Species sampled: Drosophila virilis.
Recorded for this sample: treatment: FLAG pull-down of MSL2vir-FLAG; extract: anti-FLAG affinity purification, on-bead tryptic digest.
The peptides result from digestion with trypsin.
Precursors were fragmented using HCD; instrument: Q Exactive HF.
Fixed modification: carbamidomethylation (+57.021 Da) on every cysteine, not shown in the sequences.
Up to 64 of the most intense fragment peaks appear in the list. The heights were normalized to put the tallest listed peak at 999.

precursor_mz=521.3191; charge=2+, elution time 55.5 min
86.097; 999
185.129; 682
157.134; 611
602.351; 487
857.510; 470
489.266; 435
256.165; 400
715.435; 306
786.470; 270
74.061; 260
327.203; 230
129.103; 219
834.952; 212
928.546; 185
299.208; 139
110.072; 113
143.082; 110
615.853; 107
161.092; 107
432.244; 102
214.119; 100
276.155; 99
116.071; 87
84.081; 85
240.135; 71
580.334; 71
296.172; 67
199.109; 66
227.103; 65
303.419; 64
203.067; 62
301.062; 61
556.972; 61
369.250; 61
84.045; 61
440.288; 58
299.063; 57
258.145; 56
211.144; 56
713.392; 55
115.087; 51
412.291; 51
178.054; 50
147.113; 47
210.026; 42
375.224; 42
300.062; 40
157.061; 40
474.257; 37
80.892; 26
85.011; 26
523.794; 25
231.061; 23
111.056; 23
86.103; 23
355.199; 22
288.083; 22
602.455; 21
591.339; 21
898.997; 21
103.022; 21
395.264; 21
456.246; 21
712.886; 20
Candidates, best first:
1. LAAAILGGVEK: 0.99
Modifications: none | Elemental formula: C47H84N12O14 | Mass error: +0.6 ppm | Share of listed intensity explained: 74% | Bond coverage: 10 of 10 | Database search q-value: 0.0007 | Protein: rRNA 2'-O-methyltransferase fibrillarin (Dvir\GJ21690, B4LL69) | Position in protein: 160-170 | Organism: Drosophila virilis | Observed mass: 1040.624 Da | Order taken from the database: none
Assigned peaks:
86.097; 999 (imm L/I)
185.129; 682 (b2)
157.134; 611 (a2)
602.351; 487 (y6)
857.510; 470 (y9)
489.266; 435 (y5)
256.165; 400 (b3)
715.435; 306 (y7)
786.470; 270 (y8)
74.061; 260 (unassigned)
327.203; 230 (b4)
129.103; 219 (y1-18)
834.952; 212 (unassigned)
928.546; 185 (y10)
299.208; 139 (a4)
110.072; 113 (unassigned)
143.082; 110 (int AA)
615.853; 107 (unassigned)
161.092; 107 (unassigned)
432.244; 102 (y4)
214.119; 100 (int AAA)
276.155; 99 (y2)
116.071; 87 (unassigned)
84.081; 85 (imm K-17)
240.135; 71 (unassigned)
580.334; 71 (unassigned)
296.172; 67 (unassigned)
199.109; 66 (unassigned)
227.103; 65 (unassigned)
303.419; 64 (unassigned)
203.067; 62 (unassigned)
301.062; 61 (unassigned)
556.972; 61 (unassigned)
369.250; 61 (int AAIL)
84.045; 61 (imm E-18)
440.288; 58 (b5)
299.063; 57 (unassigned)
258.145; 56 (y2-18)
211.144; 56 (unassigned)
713.392; 55 (unassigned)
115.087; 51 (int AA-28)
412.291; 51 (a5)
178.054; 50 (unassigned)
147.113; 47 (y1)
210.026; 42 (unassigned)
375.224; 42 (y3)
300.062; 40 (unassigned)
157.061; 40 (unassigned)
474.257; 37 (unassigned)
80.892; 26 (unassigned)
85.011; 26 (unassigned)
523.794; 25 (unassigned)
231.061; 23 (unassigned)
111.056; 23 (unassigned)
86.103; 23 (unassigned)
355.199; 22 (unassigned)
288.083; 22 (unassigned)
602.455; 21 (unassigned)
591.339; 21 (unassigned)
898.997; 21 (unassigned)
103.022; 21 (unassigned)
395.264; 21 (unassigned)
456.246; 21 (unassigned)
712.886; 20 (unassigned)